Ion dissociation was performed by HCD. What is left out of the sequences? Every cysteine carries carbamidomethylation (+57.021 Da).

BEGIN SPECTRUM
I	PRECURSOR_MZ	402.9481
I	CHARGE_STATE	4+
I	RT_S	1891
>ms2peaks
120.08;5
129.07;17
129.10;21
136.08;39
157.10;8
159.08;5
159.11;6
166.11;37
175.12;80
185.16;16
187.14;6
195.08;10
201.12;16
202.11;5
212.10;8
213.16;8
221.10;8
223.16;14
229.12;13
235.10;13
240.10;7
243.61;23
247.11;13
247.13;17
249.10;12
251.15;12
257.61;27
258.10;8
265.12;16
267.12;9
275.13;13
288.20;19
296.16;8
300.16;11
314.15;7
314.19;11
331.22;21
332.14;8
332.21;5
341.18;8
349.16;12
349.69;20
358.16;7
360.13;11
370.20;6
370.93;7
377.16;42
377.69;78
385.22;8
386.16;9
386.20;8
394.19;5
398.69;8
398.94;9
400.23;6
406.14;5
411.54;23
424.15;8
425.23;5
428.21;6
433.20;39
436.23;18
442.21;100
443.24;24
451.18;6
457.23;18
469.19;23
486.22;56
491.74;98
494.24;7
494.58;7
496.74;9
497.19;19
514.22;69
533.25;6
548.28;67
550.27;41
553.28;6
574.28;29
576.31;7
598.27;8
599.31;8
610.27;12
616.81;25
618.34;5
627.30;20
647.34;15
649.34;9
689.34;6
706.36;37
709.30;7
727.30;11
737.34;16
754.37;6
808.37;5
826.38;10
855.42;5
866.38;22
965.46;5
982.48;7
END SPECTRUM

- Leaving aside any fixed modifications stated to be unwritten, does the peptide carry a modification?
  Yes, it carries cyclisation to pyroglutamate on the N-terminus.

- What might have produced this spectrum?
    (pyro)-QQHHLVEYMERR: 0.99

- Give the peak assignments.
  {"y6^2": 442.21, "y7^2": 491.74, "y1": 175.12, "y5^2": 377.69, "b4": 514.22, "y8^2": 548.28, "a4": 486.22, "b3": 377.16, "y6-H2O^2": 433.20, "immonium Y": 136.08, "y2^2": 166.11, "y4-NH3": 574.28, "b4^2": 257.61, "y9^2": 616.81, "y3-NH3": 443.24, "y9^3": 411.54, "y6-NH3": 866.38, "y2": 331.22, "b5": 627.30, "b4-NH3": 497.19, "y10^3": 457.23, "int HH-CO": 247.13, "y5-NH3": 737.34, "int LV-CO": 185.16, "int VE-CO": 201.12, "int HL-CO": 223.16, "int HH": 275.13, "int VE": 229.12, "b4-NH3^2": 249.10, "a3": 349.16, "b5-NH3": 610.27, "int HL": 251.15, "y2-NH3": 314.19, "b3-NH3": 360.13, "prec-NH3^4 13C": 398.94, "a2": 212.10, "y4^2": 296.16, "int EYM": 424.15, "prec-NH3^4": 398.69, "int LV": 213.16, "a5": 599.31, "b5^2": 314.15, "b2": 240.10, "y7": 982.48, "b7^2": 428.21, "y5": 754.37, "int EYM-H2O": 406.14}

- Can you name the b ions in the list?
  b2, b3, b4, b5 and b7.

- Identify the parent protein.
  Olfactomedin-like protein 3 (OLFML3, Q9NRN5), residues 22 to 33.